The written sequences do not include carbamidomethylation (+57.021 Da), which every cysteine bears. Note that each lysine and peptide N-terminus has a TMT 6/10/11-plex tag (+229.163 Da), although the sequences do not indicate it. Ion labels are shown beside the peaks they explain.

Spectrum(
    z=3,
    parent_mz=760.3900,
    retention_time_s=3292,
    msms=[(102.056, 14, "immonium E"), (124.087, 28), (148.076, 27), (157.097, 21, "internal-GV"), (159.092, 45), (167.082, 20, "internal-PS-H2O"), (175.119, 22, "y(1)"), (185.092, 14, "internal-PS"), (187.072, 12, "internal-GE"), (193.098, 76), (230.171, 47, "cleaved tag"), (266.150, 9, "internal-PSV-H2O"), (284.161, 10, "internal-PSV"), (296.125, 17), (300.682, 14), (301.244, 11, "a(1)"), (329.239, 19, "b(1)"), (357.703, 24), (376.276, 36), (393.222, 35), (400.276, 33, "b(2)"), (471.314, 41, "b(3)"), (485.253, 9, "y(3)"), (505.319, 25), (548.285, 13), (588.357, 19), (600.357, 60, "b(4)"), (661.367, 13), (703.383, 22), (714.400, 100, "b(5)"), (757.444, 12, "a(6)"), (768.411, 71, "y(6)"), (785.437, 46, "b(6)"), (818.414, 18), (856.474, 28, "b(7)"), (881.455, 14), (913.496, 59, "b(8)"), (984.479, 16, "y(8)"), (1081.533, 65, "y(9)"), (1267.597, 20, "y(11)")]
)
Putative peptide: VAAENAAGVGEPSEPSVFYR (confidence 0.99)
Modifications: only the fixed ones
Elemental formula: C98[13C]4H156N25[15N]O33
Monoisotopic mass: 2278.1433 Da
Precursor mass error: +2.2 ppm
Explained intensity: 64%
Bond coverage: 14 of 19
From protein: Titin (Ttn, A2ASS6)
Position in protein: 26765-26784
Measured neutral mass: 2278.148 Da
Stretches of unproven order: G10-E11, S13-E14, P15-V17, F18-Y19

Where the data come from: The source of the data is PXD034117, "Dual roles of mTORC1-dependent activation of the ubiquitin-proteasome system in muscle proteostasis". The sample is from Mus musculus. Proteomics of mouse muscle with chronic mTORC1 stimulation through muscle-specific Tsc1 deletion, with or without PKB/Akt stimulation, compared with controls. The study tests how mTORC1 drives ubiquitin-proteasome system stimulation and muscle atrophy. Recorded for this sample: material: skeletal muscle. Proteins were proteolysed with trypsin. Acquisition instrument: Q Exactive HF.